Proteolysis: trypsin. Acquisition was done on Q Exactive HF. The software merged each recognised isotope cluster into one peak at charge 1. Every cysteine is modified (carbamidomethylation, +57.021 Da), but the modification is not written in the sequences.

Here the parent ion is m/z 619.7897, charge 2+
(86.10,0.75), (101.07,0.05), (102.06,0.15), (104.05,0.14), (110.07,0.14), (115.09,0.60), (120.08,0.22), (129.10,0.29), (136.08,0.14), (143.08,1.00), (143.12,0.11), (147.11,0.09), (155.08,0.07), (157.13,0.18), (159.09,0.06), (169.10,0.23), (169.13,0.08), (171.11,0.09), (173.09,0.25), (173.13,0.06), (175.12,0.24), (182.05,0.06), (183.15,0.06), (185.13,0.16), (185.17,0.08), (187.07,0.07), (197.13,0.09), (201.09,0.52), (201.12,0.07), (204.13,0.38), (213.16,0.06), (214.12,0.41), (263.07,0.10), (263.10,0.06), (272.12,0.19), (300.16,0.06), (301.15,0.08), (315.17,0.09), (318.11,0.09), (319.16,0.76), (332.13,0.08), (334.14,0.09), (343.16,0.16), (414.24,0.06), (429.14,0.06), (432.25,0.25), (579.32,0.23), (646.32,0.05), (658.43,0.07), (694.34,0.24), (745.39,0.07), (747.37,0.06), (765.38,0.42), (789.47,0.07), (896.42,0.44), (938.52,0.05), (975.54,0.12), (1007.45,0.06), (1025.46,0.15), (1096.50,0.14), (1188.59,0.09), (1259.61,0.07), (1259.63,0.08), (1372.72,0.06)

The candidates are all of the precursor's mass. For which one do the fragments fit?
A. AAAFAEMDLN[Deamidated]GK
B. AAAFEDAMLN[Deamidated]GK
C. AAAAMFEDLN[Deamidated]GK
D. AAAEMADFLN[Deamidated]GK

Answer D: AAAEMADFLN[Deamidated]GK.

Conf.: 99%
Peak annotations: 86.10 (imm(L/I)); 102.06 (imm(E)); 104.05 (imm(M)); 115.09 (a2); 120.08 (imm(F)); 129.10 (y1-H2O); 143.08 (b2); 147.11 (y1); 173.09 (AE-CO internal); 187.07 (AD internal); 201.09 (AE internal); 204.13 (y2); 214.12 (b3); 263.10 (DF internal); 272.12 (AAE internal); 301.15 (y3-H2O); 315.17 (a4); 318.11 (MAD internal); 319.16 (y3); 332.13 (AEM internal); 334.14 (ADF internal); 343.16 (b4); 414.24 (y4-H2O); 432.25 (y4); 579.32 (y5); 694.34 (y6); 747.37 (y7-H2O); 765.38 (y7); 896.42 (y8); 1007.45 (y9-H2O); 1025.46 (y9); 1096.50 (y10)